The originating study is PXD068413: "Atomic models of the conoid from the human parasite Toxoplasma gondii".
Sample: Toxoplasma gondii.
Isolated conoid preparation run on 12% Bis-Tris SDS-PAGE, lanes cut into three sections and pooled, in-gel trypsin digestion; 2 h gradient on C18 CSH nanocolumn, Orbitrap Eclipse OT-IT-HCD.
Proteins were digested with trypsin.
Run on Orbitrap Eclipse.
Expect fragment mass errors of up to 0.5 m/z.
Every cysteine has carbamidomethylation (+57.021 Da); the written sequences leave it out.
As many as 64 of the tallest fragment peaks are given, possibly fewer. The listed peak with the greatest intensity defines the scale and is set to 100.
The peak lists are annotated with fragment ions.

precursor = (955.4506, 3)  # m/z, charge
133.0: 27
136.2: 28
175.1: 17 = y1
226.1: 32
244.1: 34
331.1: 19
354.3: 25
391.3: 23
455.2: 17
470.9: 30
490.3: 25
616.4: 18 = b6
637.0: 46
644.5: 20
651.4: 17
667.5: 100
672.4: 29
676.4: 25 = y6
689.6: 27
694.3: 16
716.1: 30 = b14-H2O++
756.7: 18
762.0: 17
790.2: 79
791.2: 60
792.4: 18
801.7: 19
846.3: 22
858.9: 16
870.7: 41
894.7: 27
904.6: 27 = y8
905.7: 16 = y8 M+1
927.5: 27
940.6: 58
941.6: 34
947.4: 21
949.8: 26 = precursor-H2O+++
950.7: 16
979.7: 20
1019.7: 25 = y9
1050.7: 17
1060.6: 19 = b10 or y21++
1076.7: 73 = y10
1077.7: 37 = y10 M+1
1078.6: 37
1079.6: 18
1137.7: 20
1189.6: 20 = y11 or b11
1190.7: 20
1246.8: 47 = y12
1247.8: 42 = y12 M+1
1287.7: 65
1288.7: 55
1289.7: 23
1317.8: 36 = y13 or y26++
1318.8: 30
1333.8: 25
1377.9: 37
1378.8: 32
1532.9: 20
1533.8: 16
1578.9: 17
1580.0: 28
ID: ETGDRGEGEEETASVAGLGDLDTLSLSR (confidence 90%)
Modified residues: none; Chemical formula: C115H190N34O51; Mass error: -0.7 ppm; Intensity explained: 24%; Bond coverage: 7 of 27; Source protein: Trichohyalin, putative (TGME49_242790, S8GPD1); Residues: 112-139; Measured neutral mass: 2863.330 Da